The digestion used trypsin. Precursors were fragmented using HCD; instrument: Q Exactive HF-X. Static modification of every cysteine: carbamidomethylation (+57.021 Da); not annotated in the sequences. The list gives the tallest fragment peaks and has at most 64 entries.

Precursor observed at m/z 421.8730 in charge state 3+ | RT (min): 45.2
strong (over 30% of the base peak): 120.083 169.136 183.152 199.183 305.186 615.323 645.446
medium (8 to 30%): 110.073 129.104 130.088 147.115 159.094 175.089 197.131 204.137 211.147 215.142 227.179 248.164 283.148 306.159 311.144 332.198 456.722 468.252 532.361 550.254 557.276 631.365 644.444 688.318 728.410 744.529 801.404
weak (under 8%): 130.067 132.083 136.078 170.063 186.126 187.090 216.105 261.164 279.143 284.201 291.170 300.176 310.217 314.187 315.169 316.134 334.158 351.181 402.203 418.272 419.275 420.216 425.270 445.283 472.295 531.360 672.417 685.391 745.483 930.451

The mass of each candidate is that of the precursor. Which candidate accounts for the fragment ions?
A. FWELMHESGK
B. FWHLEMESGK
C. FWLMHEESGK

FWELMHESGK, option A. Ion matches (b and y): 10 for A, 6 for B and 6 for C.

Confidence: firm
Peak identities:
| m/z | ion |
|---|---|
| 147.115 | y1 |
| 204.137 | y2 |
| 291.170 | y3 |
| 420.216 | y4 |
| 557.276 | y5 |
| 279.143 | y5 2+ |
| 688.318 | y6 |
| 801.404 | y7 |
| 930.451 | y8 |
| 334.158 | b2 |
| 129.104 | y1-H2O |
| 130.088 | y1-NH3 |
| 186.126 | y2-H2O |
| 402.203 | y4-H2O |
| 456.722 | y8-H2O 2+ |
| 550.254 | y9-NH3 2+ |
| 110.073 | H immonium |
| 120.083 | F immonium |
| 159.094 | W immonium |